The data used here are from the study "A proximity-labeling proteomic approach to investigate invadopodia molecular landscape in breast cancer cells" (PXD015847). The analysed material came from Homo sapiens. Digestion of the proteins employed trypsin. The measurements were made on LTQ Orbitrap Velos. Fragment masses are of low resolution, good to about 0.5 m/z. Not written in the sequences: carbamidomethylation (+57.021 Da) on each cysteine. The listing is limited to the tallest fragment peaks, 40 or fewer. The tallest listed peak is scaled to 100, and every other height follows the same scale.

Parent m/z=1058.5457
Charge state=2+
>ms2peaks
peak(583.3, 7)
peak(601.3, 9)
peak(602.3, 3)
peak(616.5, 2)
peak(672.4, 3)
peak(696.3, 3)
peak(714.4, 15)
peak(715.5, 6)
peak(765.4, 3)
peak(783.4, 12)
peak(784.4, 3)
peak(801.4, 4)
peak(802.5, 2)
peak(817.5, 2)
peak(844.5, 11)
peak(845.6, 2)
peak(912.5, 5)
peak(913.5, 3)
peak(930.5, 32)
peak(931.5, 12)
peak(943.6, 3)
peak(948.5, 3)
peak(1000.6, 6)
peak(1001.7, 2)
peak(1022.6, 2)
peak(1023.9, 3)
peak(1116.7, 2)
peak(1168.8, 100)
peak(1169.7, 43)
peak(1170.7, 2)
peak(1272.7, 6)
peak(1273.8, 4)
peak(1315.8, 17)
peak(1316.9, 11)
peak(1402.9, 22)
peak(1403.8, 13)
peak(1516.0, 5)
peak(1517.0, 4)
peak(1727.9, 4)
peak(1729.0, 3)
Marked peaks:
m/z 616.5: y5
m/z 715.5: y6
m/z 844.5: y7
m/z 943.6: y8
m/z 1000.6: y9
m/z 1168.8: y11
m/z 1315.8: y12
m/z 1402.9: y13
m/z 1516.0: y14
m/z 601.3: b5
m/z 714.4: b6
m/z 801.4: b7
m/z 948.5: b8
m/z 1116.7: b10
m/z 1272.7: b12
m/z 1727.9: b16
m/z 583.3: b5-H2O
m/z 696.3: b6-H2O
m/z 783.4: b7-H2O
m/z 930.5: b8-H2O
m/z 602.3: b5 M+1
m/z 802.5: b7 M+1
m/z 845.6: y7 M+1
m/z 1001.7: y9 M+1
m/z 1169.7: y11 M+1
m/z 1273.8: b12 M+1
m/z 1316.9: y12 M+1
m/z 1403.8: y13 M+1
m/z 1517.0: y14 M+1
m/z 1729.0: b16 M+1
Candidates:
- (ac)-VQDSEISFPAGVEVQVLEK: moderate
Neutral mass: 2115.077 Da